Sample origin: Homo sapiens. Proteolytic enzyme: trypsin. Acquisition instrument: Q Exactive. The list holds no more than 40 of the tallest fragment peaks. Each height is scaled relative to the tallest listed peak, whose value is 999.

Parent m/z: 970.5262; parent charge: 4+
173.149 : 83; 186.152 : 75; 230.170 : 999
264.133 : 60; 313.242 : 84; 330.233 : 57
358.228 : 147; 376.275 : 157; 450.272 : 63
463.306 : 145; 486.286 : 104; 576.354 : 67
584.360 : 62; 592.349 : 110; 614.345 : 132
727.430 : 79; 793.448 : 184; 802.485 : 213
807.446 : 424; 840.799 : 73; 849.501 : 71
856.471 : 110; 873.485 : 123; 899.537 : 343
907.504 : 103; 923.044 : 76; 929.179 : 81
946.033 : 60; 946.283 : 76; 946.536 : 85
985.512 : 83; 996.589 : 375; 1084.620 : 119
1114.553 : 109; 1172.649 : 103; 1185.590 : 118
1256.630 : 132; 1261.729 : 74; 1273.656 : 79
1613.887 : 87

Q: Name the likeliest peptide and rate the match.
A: {"(tmt)-QQQLEEEAAK(tmt)PPEPEK(tmt)PVS(ph)PPPIESK(tmt)": "99%"}

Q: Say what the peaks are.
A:
ion	m/z
y1+	376.28
y2+	463.31
y3+	592.35
y5+	802.49
y6+	899.54
y6++	450.27
y7+	996.59
b1+	358.23
b2+	486.29
b3+	614.35
b4+	727.43
b5+	856.47
b6+	985.51
b7+	1114.55
b8+	1185.59
b9+	1256.63
b10+	1613.89
b10++	807.45
b16+++	840.80
y10-H3PO4+	1261.73
y13-H3PO4++	923.04
y16-H3PO4++	1084.62
a1+	330.23
precursor-H3PO4++++	946.03
internal PEK(tmt)	584.36
internal PPEPEK(tmt)	907.50
cleaved tag	230.17
precursor-H3PO4++++ iso1	946.28
precursor-H3PO4++++ iso2	946.54

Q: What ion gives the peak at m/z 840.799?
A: The peak at m/z 840.799 is the ion b16+++, which here means the first 16 residues (QQQLEEEAAKPPEPEK), charge 3+.

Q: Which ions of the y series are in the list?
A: y1, y2, y3, y5, y6 and y7.

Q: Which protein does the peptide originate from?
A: Nuclear receptor corepressor 2 (NCOR2, Q9Y618), residues 197 to 222.

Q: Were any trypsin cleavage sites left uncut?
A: Zero.